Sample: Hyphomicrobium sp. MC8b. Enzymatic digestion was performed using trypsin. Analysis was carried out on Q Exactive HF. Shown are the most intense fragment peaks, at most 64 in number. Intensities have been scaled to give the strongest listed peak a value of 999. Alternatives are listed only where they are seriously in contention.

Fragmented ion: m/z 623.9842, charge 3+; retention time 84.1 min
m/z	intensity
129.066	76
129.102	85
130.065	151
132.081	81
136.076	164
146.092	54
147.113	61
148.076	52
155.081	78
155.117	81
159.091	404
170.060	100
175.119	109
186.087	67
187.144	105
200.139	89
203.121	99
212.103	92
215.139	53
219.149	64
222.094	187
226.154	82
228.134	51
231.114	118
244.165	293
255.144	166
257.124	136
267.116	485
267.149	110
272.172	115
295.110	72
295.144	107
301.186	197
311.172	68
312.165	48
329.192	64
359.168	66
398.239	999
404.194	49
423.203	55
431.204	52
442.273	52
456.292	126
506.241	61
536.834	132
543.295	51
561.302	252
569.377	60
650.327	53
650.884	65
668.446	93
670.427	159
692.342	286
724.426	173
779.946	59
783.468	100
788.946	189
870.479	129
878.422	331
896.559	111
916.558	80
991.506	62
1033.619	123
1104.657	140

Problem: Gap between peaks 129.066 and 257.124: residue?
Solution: The match is glutamine (Q): gap 128.058, residue mass 128.059.

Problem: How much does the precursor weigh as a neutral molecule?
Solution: 1868.931 Da, where the mass equals 3 times (m/z − 1.00728).

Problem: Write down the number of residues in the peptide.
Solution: Residue count: 17.

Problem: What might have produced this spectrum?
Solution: {"AGQFFVGATLWMYPGPK": "99%"}

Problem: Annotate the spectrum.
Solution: [(129.066, "b2"), (129.102, "y1-H2O"), (136.076, "immonium Y"), (147.113, "y1"), (155.081, "PG internal"), (159.091, "immonium W"), (186.087, "GQ internal"), (187.144, "TL-CO internal"), (215.139, "TL internal"), (226.154, "y2-H2O"), (228.134, "VGA internal"), (244.165, "y2"), (257.124, "b3"), (267.149, "FF-CO internal"), (295.144, "FF internal"), (301.186, "y3"), (398.239, "y4"), (404.194, "b4"), (423.203, "QFF internal"), (431.204, "y7-NH3(2+)"), (561.302, "y5"), (650.327, "b6"), (692.342, "y6"), (878.422, "y7"), (991.506, "y8")]
Likely co-fragmented peptide: MYEFLDRFVTIALPR (3+), giving y1 175.119, y2 272.172, b2 295.110, y4 456.292, y5 569.377, y6 670.427, y8 916.558